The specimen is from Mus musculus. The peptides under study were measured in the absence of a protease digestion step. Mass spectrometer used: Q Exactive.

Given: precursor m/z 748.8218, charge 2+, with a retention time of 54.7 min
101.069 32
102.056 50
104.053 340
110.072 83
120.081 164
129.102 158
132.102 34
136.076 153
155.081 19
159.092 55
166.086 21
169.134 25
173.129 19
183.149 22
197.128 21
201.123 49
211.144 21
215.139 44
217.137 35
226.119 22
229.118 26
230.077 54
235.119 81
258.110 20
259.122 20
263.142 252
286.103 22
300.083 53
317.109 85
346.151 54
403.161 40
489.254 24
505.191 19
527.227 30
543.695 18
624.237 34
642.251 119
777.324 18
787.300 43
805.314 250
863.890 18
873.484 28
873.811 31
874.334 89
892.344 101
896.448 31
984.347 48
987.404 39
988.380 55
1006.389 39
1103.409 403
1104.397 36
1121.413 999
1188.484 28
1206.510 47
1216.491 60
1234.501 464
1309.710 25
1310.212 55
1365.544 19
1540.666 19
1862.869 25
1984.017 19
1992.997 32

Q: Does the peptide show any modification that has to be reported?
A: The answer is no.

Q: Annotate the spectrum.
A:
102.06 immonium E
104.05 immonium M
110.07 immonium H
132.10 y1
136.08 immonium Y
201.12 internal-DL-CO
229.12 internal-DL
230.08 internal-ND
235.12 b2
263.14 y2
317.11 internal-SND
346.15 b3-H2O
403.16 b6^2+
505.19 internal-PEYD
527.23 b4
624.24 b5-H2O
642.25 b5
777.32 a6
787.30 b6-H2O
805.31 b6
874.33 b7-H2O
892.34 b7
988.38 b8-H2O
1006.39 b8
1103.41 b9-H2O
1104.40 b9-NH3
1121.41 b9
1206.51 a10
1216.49 b10-H2O
1234.50 b10
1365.54 b11

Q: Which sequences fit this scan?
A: HPEYDYSNDLML
ID confidence: near certain